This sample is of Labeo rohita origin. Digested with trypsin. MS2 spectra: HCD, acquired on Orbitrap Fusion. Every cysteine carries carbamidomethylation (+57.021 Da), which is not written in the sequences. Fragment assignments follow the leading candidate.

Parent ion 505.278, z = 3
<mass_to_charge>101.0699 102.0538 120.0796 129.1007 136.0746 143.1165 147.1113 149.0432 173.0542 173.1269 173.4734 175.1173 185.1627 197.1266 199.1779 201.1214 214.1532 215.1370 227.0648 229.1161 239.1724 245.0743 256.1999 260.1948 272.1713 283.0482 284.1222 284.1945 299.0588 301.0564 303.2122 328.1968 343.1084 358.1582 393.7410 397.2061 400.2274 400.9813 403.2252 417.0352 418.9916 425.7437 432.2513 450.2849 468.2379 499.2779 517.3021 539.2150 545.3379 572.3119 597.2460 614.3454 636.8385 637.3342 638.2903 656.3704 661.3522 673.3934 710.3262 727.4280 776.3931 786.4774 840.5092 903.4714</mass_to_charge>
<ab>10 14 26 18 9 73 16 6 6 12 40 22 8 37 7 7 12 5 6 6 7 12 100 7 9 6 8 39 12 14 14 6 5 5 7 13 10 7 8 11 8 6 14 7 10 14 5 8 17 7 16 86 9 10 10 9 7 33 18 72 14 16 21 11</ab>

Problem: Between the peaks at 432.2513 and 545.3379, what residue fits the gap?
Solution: Difference 113.0866, in line with leucine or isoleucine (L/I) (residue mass 113.0841).

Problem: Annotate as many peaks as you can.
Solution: {"y(1)": 175.12, "y(2)": 303.21, "y(3)": 432.25, "y(4)": 545.34, "y(5)": 673.39, "y(6)": 786.48, "y(6)^2": 393.74, "y(7)^2": 450.28, "y(9)^2": 572.31, "y(10)^2": 636.84, "y(5)-NH3": 656.37, "y(5)-H2O^2": 328.20, "b(5)-H2O": 597.25, "b(6)-H2O": 710.33, "b(11)-H2O^2": 661.35, "a(1)": 101.07, "a(2)": 214.15, "p-H2O^3": 499.28, "internal-LED": 358.16, "imm. E": 102.05, "y(10)^2 isotope": 637.33}

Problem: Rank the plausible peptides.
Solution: QLEDELIQLEKR
P(correct): 0.99

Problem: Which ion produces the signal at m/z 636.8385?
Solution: At m/z 636.8385 the ion is y(10)^2, which denotes the last 10 residues (EDELIQLEKR), charge 2+.

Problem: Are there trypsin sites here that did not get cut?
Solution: Cleavage was missed after K11, for a total of 1.

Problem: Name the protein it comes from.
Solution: Serine beta-lactamase mitochondrial isoform X1 (ROHU_021114, A0A498MZD1), residues 38 to 49.